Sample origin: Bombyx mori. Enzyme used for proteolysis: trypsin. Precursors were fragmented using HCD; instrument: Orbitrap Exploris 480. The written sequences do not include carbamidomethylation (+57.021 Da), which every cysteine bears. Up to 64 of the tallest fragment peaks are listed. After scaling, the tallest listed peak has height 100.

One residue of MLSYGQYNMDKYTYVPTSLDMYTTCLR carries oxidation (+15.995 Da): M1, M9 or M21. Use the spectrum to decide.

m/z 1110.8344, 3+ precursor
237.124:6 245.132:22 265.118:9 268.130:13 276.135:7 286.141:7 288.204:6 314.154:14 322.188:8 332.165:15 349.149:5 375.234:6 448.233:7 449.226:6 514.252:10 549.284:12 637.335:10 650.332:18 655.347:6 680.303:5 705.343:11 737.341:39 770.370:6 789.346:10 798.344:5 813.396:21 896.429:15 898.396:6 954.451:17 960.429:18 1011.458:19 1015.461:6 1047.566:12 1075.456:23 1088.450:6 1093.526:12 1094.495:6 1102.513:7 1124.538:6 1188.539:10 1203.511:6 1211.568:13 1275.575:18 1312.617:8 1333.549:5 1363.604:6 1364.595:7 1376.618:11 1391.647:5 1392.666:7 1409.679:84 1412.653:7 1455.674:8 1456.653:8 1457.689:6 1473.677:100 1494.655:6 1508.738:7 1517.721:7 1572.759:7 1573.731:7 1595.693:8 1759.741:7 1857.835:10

The site is M21, and the peptide is written MLSYGQYNMDKYTYVPTSLDM(+15.99)YTTCLR. The modification must be on M21, not on M9, to fit y12²⁺ at 737.341, y8 at 1075.456 and y12 at 1473.677. The ions y12²⁺ at 737.341, y8 at 1075.456 and y12 at 1473.677 fit M21 and not M1.

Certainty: 99%
Assigned peaks: 237.124 YT-CO internal; 245.132 b2; 265.118 YT internal; 268.130 PTS-H2O internal; 286.141 PTS internal; 288.204 y2; 314.154 b3-H2O; 332.165 b3; 349.149 YGQ internal; 448.233 y3; 514.252 PTSLD internal; 549.284 y4; 650.332 y5; 680.303 b6; 705.343 y12-CH4SO²⁺; 737.341 y12²⁺; 789.346 b13-H2O²⁺; 798.344 b13²⁺; 813.396 y6; 896.429 y7-CH4SO; 960.429 y7; 1011.458 y8-CH4SO; 1075.456 y8; 1088.450 b9; 1124.538 y9-CH4SO; 1188.539 y9; 1211.568 y10-CH4SO; 1275.575 y10; 1312.617 y11-CH4SO; 1376.618 y11; 1409.679 y12-CH4SO; 1455.674 y12-H2O; 1456.653 y12-NH3; 1473.677 y12; 1494.655 b12; 1508.738 y13-CH4SO; 1572.759 y13; 1595.693 b13; 1857.835 b15